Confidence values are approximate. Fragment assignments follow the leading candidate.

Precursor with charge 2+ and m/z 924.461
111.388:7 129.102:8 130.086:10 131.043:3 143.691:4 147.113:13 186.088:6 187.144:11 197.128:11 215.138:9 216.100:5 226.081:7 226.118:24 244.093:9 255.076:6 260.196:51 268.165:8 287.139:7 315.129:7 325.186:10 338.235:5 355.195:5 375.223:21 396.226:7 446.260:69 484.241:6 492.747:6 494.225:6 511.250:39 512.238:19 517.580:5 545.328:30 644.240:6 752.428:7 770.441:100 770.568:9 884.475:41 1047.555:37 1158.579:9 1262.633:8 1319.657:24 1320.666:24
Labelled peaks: 147.113 y1 | 260.196 y2 | 375.223 y3 | 446.260 y4 | 545.328 y5 | 770.441 y7 | 884.475 y8 | 1262.633 y11 | 1319.657 y12 | 215.138 b2 | 129.102 y1-H2O | 130.086 y1-NH3 | 752.428 y7-H2O | 1158.579 y10-NH3 | 197.128 b2-H2O | 268.165 b3-H2O | 511.250 b5-H2O | 512.238 b5-NH3 | 187.144 a2 | 186.088 internal-AN | 226.081 internal-NE-H2O | 226.118 internal-PQ | 244.093 internal-NE | 315.129 internal-ANE | 325.186 internal-PQV | 396.226 internal-PQVA | 1320.666 y12 iso1
Peptide: LTANEGSQYNPQVADLK
Probability: 0.99
Modifications: none | Calculated mass: 1846.9061 Da | Explained intensity: 83% | Bonds covered: 10 of 16 | From protein: Peroxisome proliferator-activated receptor delta (PPARD, Q03181) | Protein positions: 160-176 | Order taken from the database: L1-T2, A3-E5, S7-Y9, P11-Q12

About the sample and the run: The material is from Homo sapiens. Note that fragmentation was by HCD.